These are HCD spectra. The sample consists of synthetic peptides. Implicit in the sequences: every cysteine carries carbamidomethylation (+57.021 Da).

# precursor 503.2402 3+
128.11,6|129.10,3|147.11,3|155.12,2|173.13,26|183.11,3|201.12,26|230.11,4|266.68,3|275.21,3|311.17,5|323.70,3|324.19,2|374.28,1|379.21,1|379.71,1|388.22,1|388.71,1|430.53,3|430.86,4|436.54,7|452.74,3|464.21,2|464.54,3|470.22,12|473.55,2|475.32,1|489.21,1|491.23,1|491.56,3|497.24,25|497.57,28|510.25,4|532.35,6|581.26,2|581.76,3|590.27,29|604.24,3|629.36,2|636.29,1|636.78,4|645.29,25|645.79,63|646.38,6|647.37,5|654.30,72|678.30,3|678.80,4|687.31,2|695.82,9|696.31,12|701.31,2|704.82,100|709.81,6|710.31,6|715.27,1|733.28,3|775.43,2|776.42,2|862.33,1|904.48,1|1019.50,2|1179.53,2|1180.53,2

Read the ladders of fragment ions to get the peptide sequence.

The precursor is at m/z 503.2402, its charge is 3+, and its neutral mass is 1506.699 Da.

The y-ion series, read from the C-terminus, with a start of 19.018 (water plus a proton):
y1 147.11: +128.09 = K
y2 275.21: +128.10 = K
y3 374.28: +99.07 = V
y4 475.32: +101.04 = T
y5 532.35: +57.03 = G
y7 775.43: +243.08 = tentatively D + Q, or E + N, order unknown
y8 904.48: +129.05 = E
y9 1019.50: +115.02 = D
y10 1179.53: +160.03 = C(+57.02)
Mass difference, last y ion to MH+: 328.18 = a gap, not read here

With a proton (1.007) as the starting point, the b ladder from the N-terminus reads:
b2 201.12: +200.11 = tentatively L/I + S, or T + V, order unknown
b4 489.21: +288.09 = tentatively C(+57.02) + Q, order unknown
b5 604.24: +115.03 = D
b6 733.28: +129.04 = E
b7 862.33: +129.05 = E

Between the cleavages of b 201.12 and y 1179.53, by the precursor mass: 128.06 = Q
Between the cleavages of b 862.33 and y 532.35, by the precursor mass: 114.03 = N

These singly charged ions give only part of the sequence: {200.11}QCDEENGTVKK.

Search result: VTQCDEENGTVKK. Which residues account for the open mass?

VT accounts for the 200.11 gap (calc. 200.116).
Its calculated mass is 1506.698 Da, and the precursor gives 1506.699.

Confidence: 0.99
Peaks accounted for: y(1)-H2O+ = 129.10; y(1)+ = 147.11; a(2)+ = 173.13; b(2)-H2O+ = 183.11; b(2)+ = 201.12; int(TQ) = 230.11; y(5)++ = 266.68; y(2)+ = 275.21; b(3)-H2O+ = 311.17; y(6)++ = 323.70; y(3)+ = 374.28; y(7)-H2O++ = 379.21; y(7)-NH3++ = 379.71; y(7)++ = 388.22; y(11)+++ = 436.54; y(8)++ = 452.74; y(12)+++ = 470.22; y(4)+ = 475.32; b(4)+ = 489.21; prec-H2O+++ = 497.24; prec-NH3+++ = 497.57; y(9)++ = 510.25; y(5)+ = 532.35; y(10)-H2O++ = 581.26; y(10)-NH3++ = 581.76; y(10)++ = 590.27; b(5)+ = 604.24; y(6)-NH3+ = 629.36; y(11)-H2O++ = 645.29; y(11)-NH3++ = 645.79; y(11)++ = 654.30; y(12)-H2O++ = 695.82; y(12)-NH3++ = 696.31; y(12)++ = 704.82; b(6)-H2O+ = 715.27; b(6)+ = 733.28; y(7)+ = 775.43; b(7)+ = 862.33; y(8)+ = 904.48; y(9)+ = 1019.50; y(10)+ = 1179.53